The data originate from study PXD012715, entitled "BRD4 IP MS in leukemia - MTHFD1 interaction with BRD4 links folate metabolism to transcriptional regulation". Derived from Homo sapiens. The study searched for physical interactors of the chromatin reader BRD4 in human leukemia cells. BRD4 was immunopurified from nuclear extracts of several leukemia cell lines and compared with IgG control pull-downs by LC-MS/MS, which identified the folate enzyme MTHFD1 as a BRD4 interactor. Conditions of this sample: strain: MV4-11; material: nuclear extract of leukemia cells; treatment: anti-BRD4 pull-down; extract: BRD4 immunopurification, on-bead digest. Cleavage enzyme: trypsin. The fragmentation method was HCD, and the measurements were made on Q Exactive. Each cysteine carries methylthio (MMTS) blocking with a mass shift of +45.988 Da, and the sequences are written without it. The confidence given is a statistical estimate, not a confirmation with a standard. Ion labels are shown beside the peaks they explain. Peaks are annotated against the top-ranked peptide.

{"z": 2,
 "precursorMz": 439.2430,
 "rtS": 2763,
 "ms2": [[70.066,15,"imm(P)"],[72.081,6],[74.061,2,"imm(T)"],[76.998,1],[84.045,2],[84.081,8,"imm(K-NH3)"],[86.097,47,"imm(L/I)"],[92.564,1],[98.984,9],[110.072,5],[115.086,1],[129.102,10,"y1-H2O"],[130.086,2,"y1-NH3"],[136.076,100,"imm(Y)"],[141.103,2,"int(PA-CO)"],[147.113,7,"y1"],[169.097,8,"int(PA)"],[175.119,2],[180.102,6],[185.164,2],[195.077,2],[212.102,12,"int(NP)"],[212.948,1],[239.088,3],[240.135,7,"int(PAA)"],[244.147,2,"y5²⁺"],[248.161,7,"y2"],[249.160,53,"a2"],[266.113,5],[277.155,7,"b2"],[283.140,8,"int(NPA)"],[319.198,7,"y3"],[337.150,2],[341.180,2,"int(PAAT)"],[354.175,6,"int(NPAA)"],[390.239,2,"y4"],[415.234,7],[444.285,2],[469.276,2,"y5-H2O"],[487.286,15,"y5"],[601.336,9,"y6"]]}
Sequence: YINPAATK (confident)
Chemical formula: C40H64N10O12 | Share of listed intensity explained: 86% | Cleavages seen: 6 of 7 | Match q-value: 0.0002 | From protein: RING-type E3 ubiquitin-protein ligase PPIL2 (PPIL2, Q13356) | Protein positions: 483-490 | Species: Homo sapiens | Neutral mass: 876.471 Da